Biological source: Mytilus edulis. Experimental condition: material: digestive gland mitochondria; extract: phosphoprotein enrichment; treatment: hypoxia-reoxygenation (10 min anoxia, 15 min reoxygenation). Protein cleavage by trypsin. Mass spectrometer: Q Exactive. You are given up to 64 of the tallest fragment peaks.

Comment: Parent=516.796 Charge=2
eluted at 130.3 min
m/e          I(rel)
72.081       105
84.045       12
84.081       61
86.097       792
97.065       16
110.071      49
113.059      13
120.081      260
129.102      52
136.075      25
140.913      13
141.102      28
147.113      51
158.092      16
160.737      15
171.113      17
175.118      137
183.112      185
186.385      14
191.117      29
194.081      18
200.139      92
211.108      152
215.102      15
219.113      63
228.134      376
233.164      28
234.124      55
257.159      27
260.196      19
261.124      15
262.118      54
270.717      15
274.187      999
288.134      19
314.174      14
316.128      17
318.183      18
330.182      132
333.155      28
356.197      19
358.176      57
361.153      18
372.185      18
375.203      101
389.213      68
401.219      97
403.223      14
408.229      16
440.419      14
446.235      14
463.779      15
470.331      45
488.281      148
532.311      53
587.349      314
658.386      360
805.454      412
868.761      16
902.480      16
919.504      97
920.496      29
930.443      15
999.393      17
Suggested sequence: LNFAVVDVR [0.99]
PTMs: none
Calculated mass: 1031.5764 Da
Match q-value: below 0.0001
Species: Mytilus edulis
Precursor neutral mass: 1031.577 Da
Stretches of unproven order: none
Peak annotations: y2 at 274.187 | Imm-L/I at 86.097 | y7 at 805.454 | b2 at 228.134 | y6 at 658.386 | y5 at 587.349 | Imm-F at 120.081 | b2-NH3 at 211.108 | y4 at 488.281 | y1 at 175.118 | Imm-V at 72.081 | b3 at 375.203 | y8 at 919.504 | a2 at 200.139 | y3 at 389.213 | internal-FA at 219.113 | b3-NH3 at 358.176 | internal-NF-CO at 234.124 | internal-NF at 262.118 | internal-FA-CO at 191.117 | internal-NFA at 333.155 | y2-NH3 at 257.159 | internal-FAV at 318.183 | y3-NH3 at 372.185 | internal-AV at 171.113 | y1-NH3 at 158.092 | internal-VD at 215.102 | b4 at 446.235